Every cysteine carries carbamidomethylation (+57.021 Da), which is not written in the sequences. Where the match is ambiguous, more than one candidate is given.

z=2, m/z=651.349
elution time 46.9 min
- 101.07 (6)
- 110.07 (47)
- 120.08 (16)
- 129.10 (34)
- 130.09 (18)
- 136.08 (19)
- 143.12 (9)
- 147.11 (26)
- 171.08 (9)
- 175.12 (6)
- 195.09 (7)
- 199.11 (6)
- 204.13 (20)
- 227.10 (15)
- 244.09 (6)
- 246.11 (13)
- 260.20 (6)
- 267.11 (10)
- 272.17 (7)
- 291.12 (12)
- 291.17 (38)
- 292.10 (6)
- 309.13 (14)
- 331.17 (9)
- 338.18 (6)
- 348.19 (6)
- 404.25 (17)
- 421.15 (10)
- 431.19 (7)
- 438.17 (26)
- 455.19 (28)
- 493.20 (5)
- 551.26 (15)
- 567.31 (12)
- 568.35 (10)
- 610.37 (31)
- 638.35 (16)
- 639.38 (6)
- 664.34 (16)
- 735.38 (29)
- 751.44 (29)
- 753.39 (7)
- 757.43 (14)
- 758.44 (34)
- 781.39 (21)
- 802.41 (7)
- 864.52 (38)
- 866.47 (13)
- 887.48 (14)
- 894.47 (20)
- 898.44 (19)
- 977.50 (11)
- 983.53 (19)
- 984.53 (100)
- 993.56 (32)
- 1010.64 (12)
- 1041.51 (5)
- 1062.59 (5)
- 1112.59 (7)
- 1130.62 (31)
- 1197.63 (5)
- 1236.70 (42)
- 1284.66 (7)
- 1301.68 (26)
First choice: NGHEILAYLSGK
Confidence: 0.99
Chemical formula: C58H92N16O18; Intensity explained: 51%; Backbone bonds with an ion: 10 of 11; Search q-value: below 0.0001; From protein: Translation initiation factor IF-1 (infA, A0A0B7GUT3); Residues: 28-39; Observed mass: 1300.683 Da; Order not shown by the fragments: N1-G2
Explained peaks: immonium H 110.07, y1-H2O 129.10, y1-NH3 130.09, immonium Y 136.08, y1 147.11, int GH 195.09, y2 204.13, int HE 267.11, b3-H2O 291.12, y3 291.17, b3-NH3 292.10, b3 309.13, int LAY 348.19, y4 404.25, b4-NH3 421.15, b4 438.17, b5 551.26, y5 567.31, y6 638.35, b6 664.34, b7 735.38, y7 751.44, y8 864.52, b8 898.44, y9 993.56, y10 1130.62, parent 1301.68

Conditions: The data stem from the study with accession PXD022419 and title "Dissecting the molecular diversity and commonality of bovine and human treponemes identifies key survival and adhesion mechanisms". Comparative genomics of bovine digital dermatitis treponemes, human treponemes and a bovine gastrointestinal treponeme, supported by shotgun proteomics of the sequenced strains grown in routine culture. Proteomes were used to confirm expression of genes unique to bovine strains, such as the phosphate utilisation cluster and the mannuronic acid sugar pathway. Digestion protease: trypsin. Spectra from Q Exactive.